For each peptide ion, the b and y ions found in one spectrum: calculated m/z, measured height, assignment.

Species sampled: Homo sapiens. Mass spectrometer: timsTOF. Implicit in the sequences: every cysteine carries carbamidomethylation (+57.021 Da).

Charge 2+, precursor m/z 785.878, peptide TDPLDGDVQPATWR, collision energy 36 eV
630.336=100[y5] 758.394=54[y6] 714.294=50[b7] 427.219=50[b4] 857.463=42[y7] 813.362=41[b8] 542.246=37[b5] 1029.511=37[y9] 972.490=35[y8] 1144.538=34[y10]
314.135=34[b3] 941.421=33[b9] 533.283=32[y4] 1257.622=26[y11] 599.267=23[b6] 1354.675=22[y12] 361.198=19[y2] 462.246=16[y3]

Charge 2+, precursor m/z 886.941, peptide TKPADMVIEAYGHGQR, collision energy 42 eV
743.376=100[b7] 644.307=98[b6] 717.343=78[y6] 917.422=78[y8] 497.258=60[y4] 1260.615=57[y11] 554.279=56[y5] 788.380=56[y7] 1030.506=52[y9] 985.502=50[b9]
856.460=45[b8] 1375.642=34[y12] 1543.732=33[y14] 1129.575=32[y10] 1056.539=29[b10] 513.267=22[b5]

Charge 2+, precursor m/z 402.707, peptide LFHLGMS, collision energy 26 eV
568.324=100[b5] 398.219=69[b3] 544.255=45[y5] 691.323=41[y6] 407.196=41[y4] 699.365=22[b6] 261.160=14[b2] 511.303=13[b4]

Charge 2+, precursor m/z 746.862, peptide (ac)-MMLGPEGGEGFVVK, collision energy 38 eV
1075.542=100[y11] 1018.520=62[y10] 418.183=61[b3] 549.340=56[y5] 792.425=47[y8] 921.468=41[y9] 475.204=38[b4] 305.099=36[b2] 701.300=35[b6] 572.257=32[b5]
678.382=32[y6] 1188.626=32[y12] 345.250=21[y3] 1319.666=20[y13] 758.321=15[b7] 735.404=12[y7] 492.318=11[y4]

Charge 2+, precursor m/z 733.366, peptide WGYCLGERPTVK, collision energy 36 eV
407.171=100[b3] 680.286=96[b5] 899.531=88[y8] 567.202=87[b4] 786.447=72[y7] 246.181=68[y2] 729.425=57[y6] 244.108=54[b2] 1222.625=54[y10] 444.282=44[y4]
1279.646=42[y11] 1022.451=39[b8] 600.383=38[y5] 1059.562=34[y9] 1319.620=32[b11] 866.350=32[b7] 1220.552=26[b10]

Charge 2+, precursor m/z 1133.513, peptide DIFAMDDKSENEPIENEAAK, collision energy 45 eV
218.150=100[y2] 693.291=81[b6] 532.273=56[y5] 871.452=56[y8] 1330.612=56[y12] 578.264=47[b5] 447.224=45[b4] 1395.573=28[b12] 808.318=22[b7]

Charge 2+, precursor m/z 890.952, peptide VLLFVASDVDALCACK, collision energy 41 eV
473.312=100[b4] 326.244=83[b3] 1209.524=68[y11] 643.418=54[b6] 837.359=50[y7] 538.211=41[y4] 572.381=37[b5] 213.160=37[b2] 1138.487=37[y10] 936.428=29[y8]
722.332=27[y6] 651.295=25[y5] 1051.455=23[y9] 1130.609=20[b11] 1455.661=19[y13] 944.545=16[b9] 1308.592=14[y12] 1059.572=14[b10] 845.477=13[b8] 730.450=12[b7]
1243.693=11[b12]

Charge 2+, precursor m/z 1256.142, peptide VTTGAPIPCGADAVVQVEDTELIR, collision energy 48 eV
640.366=100[b7] 631.377=99[y5] 1102.574=94[y9] 875.447=72[y7] 1201.642=60[y10] 430.230=52[b5] 527.282=37[b6] 897.450=29[b9]

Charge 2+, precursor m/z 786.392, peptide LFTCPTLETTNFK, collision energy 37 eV
739.362=100[y6] 1050.547=99[y9] 362.207=57[b3] 1210.577=54[y10] 294.181=52[y2] 852.446=40[y7] 522.238=38[b4] 962.465=35[b8] 261.160=30[b2] 408.224=29[y3]
833.423=29[b7] 610.320=28[y5] 1311.625=27[y11] 619.291=18[b5] 1164.561=18[b10] 720.339=16[b6] 953.494=16[y8] 1458.693=13[y12]